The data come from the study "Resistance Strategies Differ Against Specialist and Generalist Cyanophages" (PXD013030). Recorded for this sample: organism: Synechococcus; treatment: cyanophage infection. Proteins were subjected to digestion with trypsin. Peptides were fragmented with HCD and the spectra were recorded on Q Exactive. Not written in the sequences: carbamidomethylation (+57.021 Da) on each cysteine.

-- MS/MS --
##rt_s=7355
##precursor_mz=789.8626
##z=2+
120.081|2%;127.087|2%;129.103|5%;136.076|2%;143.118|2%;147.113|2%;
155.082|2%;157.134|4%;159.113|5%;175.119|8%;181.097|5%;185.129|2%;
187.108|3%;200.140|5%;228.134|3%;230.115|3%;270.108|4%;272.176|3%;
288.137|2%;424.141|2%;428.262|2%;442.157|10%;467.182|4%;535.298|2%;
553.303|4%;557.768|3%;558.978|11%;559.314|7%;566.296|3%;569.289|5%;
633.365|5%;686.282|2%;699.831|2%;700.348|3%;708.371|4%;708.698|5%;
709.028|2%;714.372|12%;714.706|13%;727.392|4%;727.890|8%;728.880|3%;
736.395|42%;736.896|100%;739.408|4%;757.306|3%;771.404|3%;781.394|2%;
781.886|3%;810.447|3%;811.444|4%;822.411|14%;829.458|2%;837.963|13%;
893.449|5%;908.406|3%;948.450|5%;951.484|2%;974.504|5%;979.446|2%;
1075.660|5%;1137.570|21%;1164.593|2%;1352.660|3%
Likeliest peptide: GPDGDPFAPQTSYAR
How sure: 0.80
Observed mass: 1577.711 Da
Assigned peaks:
| m/z | ion |
|---|---|
| 120.081 | immonium F |
| 127.087 | a2 |
| 136.076 | immonium Y |
| 155.082 | b2 |
| 175.119 | y1 |
| 270.108 | b3 |
| 442.157 | b5 |
| 569.289 | y10^2+ |
| 686.282 | b7 |
| 822.411 | y7 |
| 893.449 | y8 |
| 1137.570 | y10 |